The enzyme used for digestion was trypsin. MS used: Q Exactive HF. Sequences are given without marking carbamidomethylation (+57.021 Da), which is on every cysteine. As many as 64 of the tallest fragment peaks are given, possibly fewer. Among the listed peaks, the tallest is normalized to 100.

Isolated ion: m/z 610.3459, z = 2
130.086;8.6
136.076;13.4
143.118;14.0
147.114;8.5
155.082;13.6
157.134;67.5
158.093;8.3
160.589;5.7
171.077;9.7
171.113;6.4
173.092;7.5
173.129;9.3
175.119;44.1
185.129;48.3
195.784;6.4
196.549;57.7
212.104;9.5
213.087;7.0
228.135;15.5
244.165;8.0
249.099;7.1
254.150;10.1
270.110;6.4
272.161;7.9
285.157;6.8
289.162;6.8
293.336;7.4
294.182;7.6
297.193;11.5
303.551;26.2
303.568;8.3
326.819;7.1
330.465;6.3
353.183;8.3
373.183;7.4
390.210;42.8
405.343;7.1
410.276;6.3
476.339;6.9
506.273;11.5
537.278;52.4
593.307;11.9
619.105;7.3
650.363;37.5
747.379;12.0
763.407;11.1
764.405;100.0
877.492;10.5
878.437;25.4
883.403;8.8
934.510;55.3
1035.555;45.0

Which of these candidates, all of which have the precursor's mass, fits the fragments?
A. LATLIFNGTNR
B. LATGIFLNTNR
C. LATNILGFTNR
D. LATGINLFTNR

Candidate D, LATGINLFTNR. b and y ions matched to peaks: 6 for A, 8 for B, 7 for C and 10 for D.

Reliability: confident
Peak identities: {"y1": 175.119, "y2": 289.162, "y3": 390.210, "y4": 537.278, "y5": 650.363, "y6": 764.405, "y7": 877.492, "y8": 934.510, "y9": 1035.555, "b2": 185.129, "y1-NH3": 158.093, "y3-NH3": 373.183, "y6-NH3": 747.379, "a2": 157.134, "internal GI-CO": 143.118, "internal AT-H2O": 155.082, "internal GI": 171.113, "internal AT": 173.092, "internal IN": 228.135, "internal TGI-H2O": 254.150, "internal TGI": 272.161, "internal GIN": 285.157}